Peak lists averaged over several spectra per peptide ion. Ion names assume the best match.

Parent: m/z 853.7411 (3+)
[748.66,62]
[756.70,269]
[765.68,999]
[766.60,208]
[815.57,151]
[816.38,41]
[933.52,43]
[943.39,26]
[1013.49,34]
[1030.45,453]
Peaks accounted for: 765.68 y(14)^2, 943.39 y(17)^2, 1030.45 b(8), 1013.49 b(8)-NH3, 756.70 y(14)-H2O^2 or y(14)-NH3^2
Proposed sequence: NKTS[+79.9663]YNEIPNLTNTNSISNINK, less likely; or NKTSY[+79.9663]NEIPNLTNTNSISNINK, less likely; or NKT[+79.9663]SYNEIPNLTNTNSISNINK, less likely

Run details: The sample analysed here came from Plasmodium falciparum. Frag. method: CID. The fragment scans are low resolution (about ±0.5 m/z).